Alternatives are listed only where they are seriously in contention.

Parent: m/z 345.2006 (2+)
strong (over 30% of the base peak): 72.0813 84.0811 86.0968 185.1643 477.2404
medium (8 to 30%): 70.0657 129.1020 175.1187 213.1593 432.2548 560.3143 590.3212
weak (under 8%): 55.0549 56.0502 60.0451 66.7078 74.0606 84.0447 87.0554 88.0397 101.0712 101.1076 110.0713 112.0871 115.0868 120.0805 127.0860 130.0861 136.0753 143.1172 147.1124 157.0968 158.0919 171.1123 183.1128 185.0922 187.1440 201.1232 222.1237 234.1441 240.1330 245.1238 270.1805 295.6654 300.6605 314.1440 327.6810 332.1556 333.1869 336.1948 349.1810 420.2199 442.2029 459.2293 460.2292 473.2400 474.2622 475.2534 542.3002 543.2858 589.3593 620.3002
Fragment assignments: 175.1187 y1 +R; 349.1810 y3 +SS; 420.2199 y4 +A; 477.2404 y5 +G; 590.3212 y6 +L; 295.6654 y6^2; 213.1593 b2 +VL; 270.1805 b3 +G; 158.0919 y1-17; 245.1238 y2-17; 332.1556 y3-17; 459.2293 y5-18; 185.1643 a2; 336.1948 precursor-18^2; 143.1172 internal LG-28; 171.1123 internal LG; 60.0451 imm(S); 72.0813 imm(V); 86.0968 imm(L/I); 112.0871 imm(R-17)
Candidate sequences:
1. VLGASSR (confidence 99%)
Mods: none; Molecular formula: C28H52N10O10; Theoretical neutral mass: 688.3868 Da; Explained intensity: 64%; From protein: Aspartate-semialdehyde dehydrogenase (HOM2, P13663); Measured neutral mass: 688.387 Da; Residues whose order the peaks leave open: none

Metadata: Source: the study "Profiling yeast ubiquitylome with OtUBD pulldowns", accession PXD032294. Sampled organism(s): Saccharomyces cerevisiae. Experimental condition: material: whole cell lysate, affinity pulldown eluate; medium: YPD; time: mid-exponential phase. The protein sample was treated with trypsin for digestion. Which instrument? Q Exactive.